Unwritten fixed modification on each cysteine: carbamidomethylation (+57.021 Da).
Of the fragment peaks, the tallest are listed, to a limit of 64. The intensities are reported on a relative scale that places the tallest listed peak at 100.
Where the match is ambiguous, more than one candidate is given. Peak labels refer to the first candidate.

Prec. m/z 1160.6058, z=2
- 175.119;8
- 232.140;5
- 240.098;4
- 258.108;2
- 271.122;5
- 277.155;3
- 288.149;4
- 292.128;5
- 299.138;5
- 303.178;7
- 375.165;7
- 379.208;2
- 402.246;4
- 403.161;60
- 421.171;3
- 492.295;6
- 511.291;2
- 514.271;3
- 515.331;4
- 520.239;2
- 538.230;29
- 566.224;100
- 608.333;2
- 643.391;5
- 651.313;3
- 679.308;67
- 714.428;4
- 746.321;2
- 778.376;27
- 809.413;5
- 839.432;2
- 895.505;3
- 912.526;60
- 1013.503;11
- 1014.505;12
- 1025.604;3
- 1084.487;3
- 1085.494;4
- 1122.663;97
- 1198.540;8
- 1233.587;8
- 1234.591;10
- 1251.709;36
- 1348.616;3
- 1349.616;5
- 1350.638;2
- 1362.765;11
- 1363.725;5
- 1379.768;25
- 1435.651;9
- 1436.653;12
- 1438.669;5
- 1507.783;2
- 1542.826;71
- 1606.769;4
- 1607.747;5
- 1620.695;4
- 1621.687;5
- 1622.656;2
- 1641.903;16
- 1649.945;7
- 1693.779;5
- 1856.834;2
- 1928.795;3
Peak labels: 175.12 -> y1, 303.18 -> y2, 402.25 -> y3, 515.33 -> y4, 643.39 -> y5, 714.43 -> y6, 912.53 -> y8, 1025.60 -> y9, 1122.66 -> y10, 1251.71 -> y11, 1379.77 -> y12, 1542.83 -> y13, 1641.90 -> y14, 240.10 -> b2, 403.16 -> b3, 566.22 -> b4, 679.31 -> b5, 778.38 -> b6, 1198.54 -> b9, 1606.77 -> b13, 895.51 -> y8-NH3, 375.17 -> a3, 538.23 -> a4, 651.31 -> a5, 258.11 -> internal QE, 277.16 -> internal YL, 292.13 -> internal QY, 421.17 -> internal YQE, 511.29 -> internal PTAQL, 520.24 -> internal VYQE
Top candidate: [Gln->pyro-Glu]-QQYYLVYQEPIPTAQLVQR
Certainty: 99%
Other contenders: -
Formula: C108H162N26O31; Monoisotopic mass: 2319.1899 Da; Explained intensity: 79%; Source protein: Proteasome subunit alpha type-2 (PSMA2, P25787); Residues: 95-113; Species: Homo sapiens

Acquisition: This sample is of Homo sapiens origin. Sample details: run type: fraction series; strain: Hep3B; material: cells; health: hepatocellular carcinoma; method: Q Exactive, data-dependent LC-MS/MS; fraction: fraction 10. Fragmentation | HCD.